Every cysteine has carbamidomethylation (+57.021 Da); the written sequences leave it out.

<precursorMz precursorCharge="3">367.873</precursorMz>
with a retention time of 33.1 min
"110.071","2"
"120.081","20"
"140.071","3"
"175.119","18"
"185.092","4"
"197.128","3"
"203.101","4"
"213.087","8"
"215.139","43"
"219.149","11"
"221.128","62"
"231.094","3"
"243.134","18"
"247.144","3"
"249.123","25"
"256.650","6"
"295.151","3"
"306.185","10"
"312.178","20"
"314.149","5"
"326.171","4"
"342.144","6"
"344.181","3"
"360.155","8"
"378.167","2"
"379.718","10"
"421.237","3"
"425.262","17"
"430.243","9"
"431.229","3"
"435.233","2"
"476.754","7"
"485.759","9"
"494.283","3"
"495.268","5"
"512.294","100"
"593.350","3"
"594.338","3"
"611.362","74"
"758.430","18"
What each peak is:
175.119	y1
312.178	y2
425.262	y3
512.294	y4
256.650	y4^2
611.362	y5
306.185	y5^2
758.430	y6
379.718	y6^2
430.243	y7^2
243.134	b2
344.181	b3
295.151	y2-NH3
494.283	y4-H2O
495.268	y4-NH3
593.350	y5-H2O
594.338	y5-NH3
421.237	y7-H2O^2
485.759	y8-H2O^2
326.171	b3-H2O
215.139	a2
219.149	FV-CO internal
221.128	TF-CO internal
247.144	FV internal
249.123	TF internal
360.155	ETF-H2O internal
378.167	ETF internal
110.071	imm H
120.081	imm F
Putative peptide: LETFVSLHR
Match probability: 99%
Chemical formula: C50H80N14O14
Theoretical neutral mass: 1100.5978 Da
Intensity explained: 91%
Cleavages seen: 7 of 8
Observed mass: 1100.597 Da
Order not fixed by the main ion series: L1-E2

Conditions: Conditions of this sample: run type: standard. Ions fragmented via HCD. Sample: chemically synthesised peptides.